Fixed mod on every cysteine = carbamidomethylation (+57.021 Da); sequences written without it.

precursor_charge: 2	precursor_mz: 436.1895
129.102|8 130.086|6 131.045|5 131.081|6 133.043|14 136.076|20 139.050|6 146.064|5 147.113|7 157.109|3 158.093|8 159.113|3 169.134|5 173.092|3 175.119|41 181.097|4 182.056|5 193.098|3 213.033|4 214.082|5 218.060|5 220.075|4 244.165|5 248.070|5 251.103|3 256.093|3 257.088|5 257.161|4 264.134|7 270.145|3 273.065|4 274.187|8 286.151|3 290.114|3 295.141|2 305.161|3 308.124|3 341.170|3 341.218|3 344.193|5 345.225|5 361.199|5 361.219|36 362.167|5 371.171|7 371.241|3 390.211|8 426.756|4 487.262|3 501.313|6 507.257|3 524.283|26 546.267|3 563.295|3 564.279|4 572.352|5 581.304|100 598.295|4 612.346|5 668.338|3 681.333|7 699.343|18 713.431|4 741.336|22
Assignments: 175.119 = y1 +R; 274.187 = y2 +V; 361.219 = y3 +S; 524.283 = y4 +Y; 581.304 = y5 +G; 741.336 = y6 +C; 371.171 = y6^2; 131.045 = b1 +[+43.0058]-S; 157.109 = y1-H2O; 158.093 = y1-NH3; 257.161 = y2-NH3; 344.193 = y3-NH3; 507.257 = y4-NH3; 563.295 = y5-H2O; 564.279 = y5-NH3; 362.167 = y6-H2O^2; 273.065 = b2-H2O; 218.060 = internal-CG; 251.103 = internal-YS; 290.114 = internal-GYS-H2O; 308.124 = internal-GYS; 133.043 = C(cam) immonium; 136.076 = Y immonium
First choice: [+43.0058]-SCGYSVR (confidence 0.99)
Mods: carbamylation on the N-terminus
Mass error: -1.1 ppm
Explained intensity: 63%
Backbone bonds with an ion: 6 of 6
Protein match: ATP-dependent RNA helicase A (DHX9, Q08211)
Precursor neutral mass: 870.364 Da
Order taken from the database: none

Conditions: Source species: Homo sapiens. Recorded for this sample: clinical group: histologically normal; time: adult; material: CD4+ T cells; extract: basic reversed-phase peptide fractionation; method: basic reversed-phase fractionation, LTQ Orbitrap Elite; fraction: 06. The protease used was trypsin. Peptides were fragmented with HCD.